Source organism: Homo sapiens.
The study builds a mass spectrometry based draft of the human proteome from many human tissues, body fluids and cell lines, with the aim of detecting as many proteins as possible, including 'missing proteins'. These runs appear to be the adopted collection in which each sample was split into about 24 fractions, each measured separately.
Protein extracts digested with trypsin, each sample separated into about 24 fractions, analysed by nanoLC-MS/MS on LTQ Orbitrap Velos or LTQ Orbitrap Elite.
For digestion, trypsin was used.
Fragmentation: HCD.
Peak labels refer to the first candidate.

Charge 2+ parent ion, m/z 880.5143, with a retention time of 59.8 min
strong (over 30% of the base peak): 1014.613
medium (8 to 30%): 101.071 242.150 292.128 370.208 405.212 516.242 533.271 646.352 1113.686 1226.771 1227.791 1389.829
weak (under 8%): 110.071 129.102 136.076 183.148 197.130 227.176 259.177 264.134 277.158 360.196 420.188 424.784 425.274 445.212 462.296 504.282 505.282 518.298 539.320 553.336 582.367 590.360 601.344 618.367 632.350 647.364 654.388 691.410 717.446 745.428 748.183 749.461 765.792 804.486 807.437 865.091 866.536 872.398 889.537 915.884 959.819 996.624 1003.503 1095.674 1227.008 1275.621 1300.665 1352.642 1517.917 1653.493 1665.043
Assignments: 1014.613 (y9+), 242.150 (b3+), 1113.686 (y10+), 1226.771 (y11+), 405.212 (int LQY), 1389.829 (y12+), 101.071 (a2+), 533.271 (b5+), 370.208 (b4+), 646.352 (b6+), 516.242 (b5-NH3+), 292.128 (int QY), 745.428 (b7+), 804.486 (y7+), 996.624 (y9-H2O+), 590.360 (y5+), 691.410 (y6+), 129.102 (y1-H2O+), 136.076 (imm Y), 197.130 (int VP), 1517.917 (y13+), 518.298 (int LQYL), 505.282 (int QYLV 13C), 1095.674 (y10-H2O+), 227.176 (int IL), 462.296 (y4+), 264.134 (int QY-CO), 504.282 (int QYLV), 425.274 (int PILT), 553.336 (int PILTQ)
Assignment: GALQYLVPILTQTLTK via the M+1 peak
Confidence: highly likely, 90%
Modifications: none
Elemental formula: C82H139N19O23
Protein match: Importin subunit beta-1 (KPNB1, Q14974)
Species: Homo sapiens
Order not shown by the fragments: G1-L3, P8-I9, T13-K16